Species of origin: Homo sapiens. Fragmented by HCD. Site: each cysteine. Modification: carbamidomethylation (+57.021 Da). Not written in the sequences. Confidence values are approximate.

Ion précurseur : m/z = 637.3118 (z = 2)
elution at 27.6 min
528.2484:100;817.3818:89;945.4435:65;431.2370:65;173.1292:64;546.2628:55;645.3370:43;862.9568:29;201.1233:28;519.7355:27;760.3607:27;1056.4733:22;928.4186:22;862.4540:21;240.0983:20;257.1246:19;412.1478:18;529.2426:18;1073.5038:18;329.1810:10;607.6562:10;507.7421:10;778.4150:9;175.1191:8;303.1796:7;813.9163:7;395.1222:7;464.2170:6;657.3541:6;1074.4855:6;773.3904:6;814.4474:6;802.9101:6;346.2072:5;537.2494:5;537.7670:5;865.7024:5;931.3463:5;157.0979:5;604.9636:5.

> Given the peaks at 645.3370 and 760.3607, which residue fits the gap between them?
Taking the difference yields 115.0237, in agreement with aspartate (D), residue mass 115.0269.

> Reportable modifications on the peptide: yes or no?
No reportable modification.

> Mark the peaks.
  175.1191 y1 +R
  303.1796 y2 +Q
  431.2370 y4 +GA
  546.2628 y5 +D
  645.3370 y6 +V
  760.3607 y7 +D
  817.3818 y8 +G
  945.4435 y9 +Q
  1073.5038 y10 +Q
  537.2494 y10++
  201.1233 b2 +SL
  329.1810 b3 +Q
  528.2484 y5-H2O
  529.2426 y5-NH3
  928.4186 y9-NH3
  464.2170 y9-H2O++
  1056.4733 y10-NH3
  173.1292 a2
  257.1246 internal QQ

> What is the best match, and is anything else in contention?
SLQQGDVDGAQR
Est. probability: 99%

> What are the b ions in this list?
b2 and b3.